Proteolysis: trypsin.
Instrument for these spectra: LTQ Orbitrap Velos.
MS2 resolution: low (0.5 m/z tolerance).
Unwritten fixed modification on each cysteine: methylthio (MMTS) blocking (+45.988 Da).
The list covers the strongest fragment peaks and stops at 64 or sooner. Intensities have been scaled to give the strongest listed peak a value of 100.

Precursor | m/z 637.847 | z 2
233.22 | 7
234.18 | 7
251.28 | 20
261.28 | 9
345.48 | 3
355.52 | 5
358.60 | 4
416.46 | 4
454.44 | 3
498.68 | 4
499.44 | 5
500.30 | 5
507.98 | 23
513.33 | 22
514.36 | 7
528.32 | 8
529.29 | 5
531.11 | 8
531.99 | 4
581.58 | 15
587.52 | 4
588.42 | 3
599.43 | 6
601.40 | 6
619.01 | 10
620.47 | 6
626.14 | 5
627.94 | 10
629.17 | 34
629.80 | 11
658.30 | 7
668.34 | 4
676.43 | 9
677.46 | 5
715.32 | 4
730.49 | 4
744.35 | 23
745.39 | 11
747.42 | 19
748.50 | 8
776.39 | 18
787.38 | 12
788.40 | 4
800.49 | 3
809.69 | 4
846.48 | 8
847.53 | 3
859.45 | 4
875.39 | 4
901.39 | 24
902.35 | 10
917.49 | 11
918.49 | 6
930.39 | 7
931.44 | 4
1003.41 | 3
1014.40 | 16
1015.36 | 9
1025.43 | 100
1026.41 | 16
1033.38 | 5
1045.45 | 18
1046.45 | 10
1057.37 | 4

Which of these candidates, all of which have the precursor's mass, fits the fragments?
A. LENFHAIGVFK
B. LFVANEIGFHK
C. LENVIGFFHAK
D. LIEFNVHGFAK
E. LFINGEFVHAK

E, namely LFINGEFVHAK.

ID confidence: firm
Annotated peaks: 233.22 is a(2)+, 261.28 is b(2)+, 507.98 is y(9)++, 528.32 is b(5)-NH3+, 581.58 is y(10)++, 601.40 is y(5)+, 629.17 is precursor-H2O++, 730.49 is y(6)+, 787.38 is y(7)+, 788.40 is y(7)+ M+1, 901.39 is y(8)+, 1014.40 is y(9)+, 1015.36 is y(9)+ M+1, 1057.37 is b(9)+